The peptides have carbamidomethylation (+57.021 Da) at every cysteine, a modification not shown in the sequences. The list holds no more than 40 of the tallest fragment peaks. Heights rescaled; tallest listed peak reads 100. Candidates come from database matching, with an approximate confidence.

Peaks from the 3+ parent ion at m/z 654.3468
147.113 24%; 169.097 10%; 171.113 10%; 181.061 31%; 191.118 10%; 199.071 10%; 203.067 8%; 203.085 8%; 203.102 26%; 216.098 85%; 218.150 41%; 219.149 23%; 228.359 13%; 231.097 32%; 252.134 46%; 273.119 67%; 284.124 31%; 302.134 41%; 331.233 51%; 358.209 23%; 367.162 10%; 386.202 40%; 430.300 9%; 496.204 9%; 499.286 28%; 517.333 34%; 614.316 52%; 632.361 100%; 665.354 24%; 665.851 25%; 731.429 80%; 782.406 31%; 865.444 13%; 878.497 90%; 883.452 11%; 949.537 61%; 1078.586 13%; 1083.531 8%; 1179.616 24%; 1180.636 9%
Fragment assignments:
147.11 → y1 +K
218.15 → y2 +A
331.23 → y3 +L
430.30 → y4 +V
517.33 → y5 +S
632.36 → y6 +D
731.43 → y7 +V
878.50 → y8 +F
949.54 → y9 +A
1078.59 → y10 +E
1179.62 → y11 +T
216.10 → b2 +SQ
273.12 → b3 +G
386.20 → b4 +L
499.29 → b5 +I
614.32 → b6 +D
782.41 → b8 +PA
883.45 → b9 +T
1083.53 → b11 +EA
665.35 → y13-18^2+
665.85 → y13-17^2+
199.07 → b2-17
865.44 → b9-18
358.21 → a4
169.10 → PA internal
171.11 → GL internal
203.07 → DS internal
203.10 → TE-28 internal
231.10 → TE internal
284.12 → DPA internal
302.13 → ATE internal
Call: SQGLIDPATEAFVDSVLAK
Conf.: 99%
Other candidates: none found
Modifications: none; Molecular formula: C87H141N21O30; Share of listed intensity explained: 87%; Backbone bonds with an ion: 16 of 18; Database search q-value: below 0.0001

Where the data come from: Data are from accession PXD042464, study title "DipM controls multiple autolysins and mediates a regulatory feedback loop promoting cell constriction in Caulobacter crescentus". The analysed material came from Caulobacter vibrioides. Recorded for this sample: strain: NA1000 derivative; material: cells; extract: anti-FLAG co-immunoprecipitation after formaldehyde crosslinking. The peptides result from digestion with trypsin. The mass spectrometer used was Q Exactive Plus, with HCD as the fragmentation method.